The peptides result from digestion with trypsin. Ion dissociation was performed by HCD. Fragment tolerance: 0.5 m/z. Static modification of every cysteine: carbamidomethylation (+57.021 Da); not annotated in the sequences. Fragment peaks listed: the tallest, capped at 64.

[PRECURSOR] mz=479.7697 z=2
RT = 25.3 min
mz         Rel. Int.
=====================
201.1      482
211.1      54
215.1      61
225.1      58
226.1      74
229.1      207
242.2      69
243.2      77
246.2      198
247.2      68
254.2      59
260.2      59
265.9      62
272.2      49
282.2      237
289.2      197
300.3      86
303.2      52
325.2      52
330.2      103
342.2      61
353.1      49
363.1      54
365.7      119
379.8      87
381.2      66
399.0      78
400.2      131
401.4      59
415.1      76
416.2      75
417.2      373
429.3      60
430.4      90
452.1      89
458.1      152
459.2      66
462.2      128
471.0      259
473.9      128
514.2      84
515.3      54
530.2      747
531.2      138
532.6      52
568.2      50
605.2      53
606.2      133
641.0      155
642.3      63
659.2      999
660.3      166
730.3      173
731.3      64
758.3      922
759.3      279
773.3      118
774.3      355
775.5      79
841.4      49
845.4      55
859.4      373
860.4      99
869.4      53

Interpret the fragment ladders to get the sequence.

Neutral mass 957.525 Da (precursor m/z 479.7697, 2+).

y-ion ladder, read starting at the C-terminus, from H2O plus a proton (19.018):
y 289.2: +270.2 = a gap consistent with N + R
y 417.2: +128.0 = K/Q
y 530.2: +113.0 = L/I
y 659.2: +129.0 = E
y 758.3: +99.1 = V
y 859.4: +101.1 = T
Mass difference, last y ion to MH+: 99.1 = V

b ladder (N-terminus first), start = proton (1.007):
b2 201.1: +200.1 = a gap consistent with A + E, or L/I + S, or T + V
b3 300.3: +99.2 = V
b4 429.3: +129.0 = E

From these steps alone: VTVEL(K/Q)[270.2 Da]. L is written for L/I.

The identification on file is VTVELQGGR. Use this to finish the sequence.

GGR weighs 270.144, for the gap of 270.2.
Its calculated mass is 957.524 Da, and the precursor gives 957.525.

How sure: secure
Peak annotations:
y3: 289.2
y4: 417.2
y5: 530.2
y6: 659.2
y6 2+: 330.2
y7: 758.3
y7 2+: 379.8
y8: 859.4
y8 2+: 430.4
b2: 201.1
b3: 300.3
b4: 429.3
y2-NH3: 215.1
y8-H2O: 841.4
b3-H2O: 282.2
a5: 514.2
parent-H2O 2+: 471.0
y5 M+1: 531.2
y6 M+1: 660.3
y7 M+1: 759.3
y8 M+1: 860.4